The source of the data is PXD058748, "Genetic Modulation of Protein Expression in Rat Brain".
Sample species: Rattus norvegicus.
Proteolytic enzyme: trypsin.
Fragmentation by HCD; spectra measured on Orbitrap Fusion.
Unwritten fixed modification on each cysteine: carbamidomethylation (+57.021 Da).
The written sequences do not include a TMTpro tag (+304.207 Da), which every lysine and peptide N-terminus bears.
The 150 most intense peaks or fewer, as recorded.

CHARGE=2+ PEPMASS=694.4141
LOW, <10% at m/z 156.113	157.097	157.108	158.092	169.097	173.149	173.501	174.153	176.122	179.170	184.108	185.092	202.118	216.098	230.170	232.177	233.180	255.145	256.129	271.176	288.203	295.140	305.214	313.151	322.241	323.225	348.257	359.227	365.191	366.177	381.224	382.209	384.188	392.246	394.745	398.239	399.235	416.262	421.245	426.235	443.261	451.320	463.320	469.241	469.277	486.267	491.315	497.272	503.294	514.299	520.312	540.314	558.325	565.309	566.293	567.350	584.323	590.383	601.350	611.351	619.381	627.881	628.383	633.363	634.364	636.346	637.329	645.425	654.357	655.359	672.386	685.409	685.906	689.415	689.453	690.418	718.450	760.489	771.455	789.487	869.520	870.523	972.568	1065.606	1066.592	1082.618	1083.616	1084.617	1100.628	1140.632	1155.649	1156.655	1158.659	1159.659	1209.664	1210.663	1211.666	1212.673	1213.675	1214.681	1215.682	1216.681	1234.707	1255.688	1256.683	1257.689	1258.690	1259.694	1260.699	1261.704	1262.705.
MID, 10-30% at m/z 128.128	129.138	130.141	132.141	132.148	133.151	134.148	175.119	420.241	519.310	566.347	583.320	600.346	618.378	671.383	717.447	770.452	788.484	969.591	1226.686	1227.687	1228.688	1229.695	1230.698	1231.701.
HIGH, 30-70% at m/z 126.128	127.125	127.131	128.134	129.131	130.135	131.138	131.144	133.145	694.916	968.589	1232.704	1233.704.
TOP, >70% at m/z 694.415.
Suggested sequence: DVVVAPSQLR (confidence 99%)
Formula: C55[13C]7H107N15[15N]2O18
Calculated mass: 1386.8156 Da
Taxon: Rattus norvegicus
Measured neutral mass: 1386.814 Da
Stretches of unproven order: none
Peaks accounted for: 126.128 is reporter ion; 127.125 is reporter ion; 127.131 is reporter ion; 128.128 is reporter ion; 128.134 is reporter ion; 129.131 is reporter ion; 129.138 is reporter ion; 130.135 is reporter ion; 130.141 is reporter ion; 131.138 is reporter ion; 131.144 is reporter ion; 132.141 is reporter ion; 132.148 is reporter ion; 133.145 is reporter ion; 133.151 is reporter ion; 134.148 is reporter ion; 157.097 is int(PS-28); 157.108 is y1-18; 158.092 is y1-17; 169.097 is int(AP); 175.119 is y1; 176.122 is y1 isotope; 185.092 is int(PS); 216.098 is int(SQ); 256.129 is int(APS); 271.176 is y2-17; 288.203 is y2; 295.140 is int(PSQ-18); 305.214 is tag ion; 313.151 is int(PSQ); 384.188 is int(APSQ); 392.246 is a1; 399.235 is y3-17; 416.262 is y3; 420.241 is b1; 421.245 is b1 isotope; 426.235 is int(PSQL); 486.267 is y4-17; 491.315 is a2; 503.294 is y4; 519.310 is b2; 520.312 is b2 isotope; 583.320 is y5-17; 584.323 is y5-17 isotope; 590.383 is a3; 600.346 is y5; 601.350 is y5 isotope; 618.378 is b3; 619.381 is b3 isotope; 654.357 is y6-17; 655.359 is y6-17 isotope; 671.383 is y6; 672.386 is y6 isotope; 685.409 is precursor-18^2; 685.906 is precursor-18^2 isotope; 689.453 is a4; 694.415 is precursor^2; 694.916 is precursor^2 isotope; 717.447 is b4; 718.450 is b4 isotope; 760.489 is a5; 770.452 is y7; 771.455 is y7 isotope; 788.484 is b5; 789.487 is b5 isotope; 869.520 is y8; 870.523 is y8 isotope; 968.589 is y9; 969.591 is y9 isotope; 972.568 is b7; 1082.618 is b8-18; 1100.628 is b8